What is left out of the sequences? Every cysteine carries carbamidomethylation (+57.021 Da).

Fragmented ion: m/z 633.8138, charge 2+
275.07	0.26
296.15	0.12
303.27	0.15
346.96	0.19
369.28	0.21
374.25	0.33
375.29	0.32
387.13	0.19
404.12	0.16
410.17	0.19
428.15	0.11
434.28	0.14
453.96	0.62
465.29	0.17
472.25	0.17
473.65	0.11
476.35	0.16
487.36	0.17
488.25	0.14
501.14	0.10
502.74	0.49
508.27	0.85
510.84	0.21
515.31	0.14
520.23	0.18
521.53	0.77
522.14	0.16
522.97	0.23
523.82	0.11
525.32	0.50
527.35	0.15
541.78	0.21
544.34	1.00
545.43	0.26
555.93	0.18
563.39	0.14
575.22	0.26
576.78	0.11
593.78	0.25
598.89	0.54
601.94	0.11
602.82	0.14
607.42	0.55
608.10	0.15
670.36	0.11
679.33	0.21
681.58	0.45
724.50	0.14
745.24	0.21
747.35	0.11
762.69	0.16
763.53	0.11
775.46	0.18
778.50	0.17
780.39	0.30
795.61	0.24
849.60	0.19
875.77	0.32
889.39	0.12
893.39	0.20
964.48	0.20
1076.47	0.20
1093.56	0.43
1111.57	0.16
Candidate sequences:
* [Formyl]-LSNENHGIAQR (85%)
Modifications: formylation on the N-terminus; Molecular formula: C51H83N19O19; Calculated mass: 1265.6113 Da; Precursor mass error: +1.4 ppm; Protein: Inter-alpha-trypsin inhibitor heavy chain H2 (ITIH2, P19823); Taxon: Homo sapiens; Observed mass: 1265.613 Da
Labelled peaks:
275.07	0.26 unassigned
296.15	0.12 unassigned
303.27	0.15 y2
346.96	0.19 unassigned
369.28	0.21 unassigned
374.25	0.33 y3
375.29	0.32 unassigned
387.13	0.19 unassigned
404.12	0.16 unassigned
410.17	0.19 unassigned
428.15	0.11 unassigned
434.28	0.14 unassigned
453.96	0.62 unassigned
465.29	0.17 unassigned
472.25	0.17 b4
473.65	0.11 unassigned
476.35	0.16 unassigned
487.36	0.17 y4
488.25	0.14 unassigned
501.14	0.10 unassigned
502.74	0.49 unassigned
508.27	0.85 unassigned
510.84	0.21 unassigned
515.31	0.14 unassigned
520.23	0.18 unassigned
521.53	0.77 unassigned
522.14	0.16 unassigned
522.97	0.23 unassigned
523.82	0.11 unassigned
525.32	0.50 unassigned
527.35	0.15 y5-NH3
541.78	0.21 unassigned
544.34	1.00 y5
545.43	0.26 y5 iso1
555.93	0.18 unassigned
563.39	0.14 y10 2+
575.22	0.26 unassigned
576.78	0.11 unassigned
593.78	0.25 unassigned
598.89	0.54 unassigned
601.94	0.11 unassigned
602.82	0.14 unassigned
607.42	0.55 unassigned
608.10	0.15 unassigned
670.36	0.11 unassigned
679.33	0.21 unassigned
681.58	0.45 y6
724.50	0.14 unassigned
745.24	0.21 unassigned
747.35	0.11 unassigned
762.69	0.16 unassigned
763.53	0.11 unassigned
775.46	0.18 unassigned
778.50	0.17 unassigned
780.39	0.30 b7
795.61	0.24 y7
849.60	0.19 unassigned
875.77	0.32 unassigned
889.39	0.12 unassigned
893.39	0.20 b8
964.48	0.20 b9
1076.47	0.20 unassigned
1093.56	0.43 unassigned
1111.57	0.16 unassigned

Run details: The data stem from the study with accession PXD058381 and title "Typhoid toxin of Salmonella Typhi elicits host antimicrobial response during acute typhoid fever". Organism(s): Homo sapiens. Conditions of this sample: material: blood plasma, immunodepleted of 14 abundant proteins. Protease for the digest: trypsin. The instrument was LTQ Orbitrap Elite, and the fragmentation method was CID. MS2 resolution: low (0.5 m/z tolerance).